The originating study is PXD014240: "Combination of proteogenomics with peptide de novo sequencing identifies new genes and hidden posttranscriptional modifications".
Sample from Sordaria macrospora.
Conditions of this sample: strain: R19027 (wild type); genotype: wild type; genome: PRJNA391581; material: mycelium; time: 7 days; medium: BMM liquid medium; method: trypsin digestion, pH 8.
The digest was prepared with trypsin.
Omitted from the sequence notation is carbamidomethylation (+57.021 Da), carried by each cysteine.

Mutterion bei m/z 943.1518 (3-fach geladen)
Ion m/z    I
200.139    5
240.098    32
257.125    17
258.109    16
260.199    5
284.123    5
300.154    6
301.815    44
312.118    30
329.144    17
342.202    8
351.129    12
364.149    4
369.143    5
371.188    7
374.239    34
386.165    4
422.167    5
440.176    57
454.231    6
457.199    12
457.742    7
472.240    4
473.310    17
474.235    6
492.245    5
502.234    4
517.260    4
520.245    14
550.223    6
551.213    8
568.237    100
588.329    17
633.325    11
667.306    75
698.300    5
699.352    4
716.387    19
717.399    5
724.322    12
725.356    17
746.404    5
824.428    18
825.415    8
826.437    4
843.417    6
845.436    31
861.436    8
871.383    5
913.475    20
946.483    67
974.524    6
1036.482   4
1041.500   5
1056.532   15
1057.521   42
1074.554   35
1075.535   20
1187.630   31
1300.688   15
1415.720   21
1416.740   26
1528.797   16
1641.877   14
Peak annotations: y2 +LK at 260.199; y3 +N at 374.239; y4 +V at 473.310; y5 +D at 588.329; y6 +Q at 716.387; y7 +E at 845.436; y8 +T at 946.483; y9 +Q at 1074.554; y10 +L at 1187.630; y11 +L at 1300.688; y12 +D at 1415.720; y13 +L at 1528.797; y14 +L at 1641.877; b3 +(-17.03)-QAE at 312.118; b4 +Q at 440.176; b5 +Q at 568.237; b6 +V at 667.306; b7 +G at 724.322; b8 +F at 871.383; y9-H2O at 1056.532; y9-NH3 at 1057.521; b4-H2O at 422.167; b5-H2O at 550.223; b5-NH3 at 551.213; a3 at 284.123; int(EQ-H2O) at 240.098; int(QQ) at 257.125; int(EQ) at 258.109; int(AEQ) at 329.144; int(LLD) at 342.202; int(FTD) at 364.149; int(EQQ) at 386.165; int(LQTE) at 472.240
Match: (-17.03)-QAEQQVGFTDVLLDLLQTEQDVNLK
Est. probability: 99%
PTMs: cyclisation to pyroglutamate on the N-terminus | Molecular formula: C124H199N31O44 | Mass error: +1.7 ppm | Backbone bonds with an ion: 19 of 24 | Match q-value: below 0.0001 | Observed mass: 2826.434 Da